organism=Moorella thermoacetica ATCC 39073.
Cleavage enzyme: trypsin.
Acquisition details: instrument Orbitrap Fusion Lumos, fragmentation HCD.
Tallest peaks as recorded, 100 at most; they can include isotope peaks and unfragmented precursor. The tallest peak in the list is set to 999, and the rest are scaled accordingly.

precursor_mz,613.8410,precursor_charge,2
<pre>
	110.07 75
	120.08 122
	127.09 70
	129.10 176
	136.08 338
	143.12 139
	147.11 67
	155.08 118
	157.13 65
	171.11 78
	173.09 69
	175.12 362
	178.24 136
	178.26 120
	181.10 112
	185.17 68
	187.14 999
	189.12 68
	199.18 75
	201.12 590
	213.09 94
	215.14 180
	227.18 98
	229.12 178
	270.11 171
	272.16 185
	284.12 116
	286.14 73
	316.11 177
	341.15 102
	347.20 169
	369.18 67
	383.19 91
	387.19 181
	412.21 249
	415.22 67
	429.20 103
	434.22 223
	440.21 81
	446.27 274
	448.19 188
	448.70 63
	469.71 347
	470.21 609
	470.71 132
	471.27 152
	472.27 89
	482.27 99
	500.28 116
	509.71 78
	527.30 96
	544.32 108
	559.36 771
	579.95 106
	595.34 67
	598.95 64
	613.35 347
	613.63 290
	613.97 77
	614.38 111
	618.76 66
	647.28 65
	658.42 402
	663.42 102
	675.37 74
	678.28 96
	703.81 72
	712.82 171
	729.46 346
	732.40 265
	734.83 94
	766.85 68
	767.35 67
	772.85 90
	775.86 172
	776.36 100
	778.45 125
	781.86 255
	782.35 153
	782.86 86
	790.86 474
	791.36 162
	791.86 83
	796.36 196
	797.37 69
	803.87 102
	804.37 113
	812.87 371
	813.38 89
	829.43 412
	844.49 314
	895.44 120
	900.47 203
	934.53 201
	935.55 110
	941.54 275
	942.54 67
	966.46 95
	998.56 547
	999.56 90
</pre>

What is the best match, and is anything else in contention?
DLGPDAVIVATR
Confidence in the match: 99%

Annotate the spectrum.
y5 = 559.36, a2 = 201.12, y10 = 998.56, y6 = 658.42, y1 = 175.12, y7 = 729.46, y8 = 844.49, y9 = 941.54, y4 = 446.27, internal VAT = 272.16, b2 = 229.12, internal GPD = 270.11, y3 = 347.20, y9++ = 471.27, internal PDA = 284.12, internal GPDA = 341.15, b4 = 383.19, y10 isotope = 999.56, b3 = 286.14

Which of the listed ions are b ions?
b2, b3 and b4.

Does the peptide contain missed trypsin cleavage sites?
None present.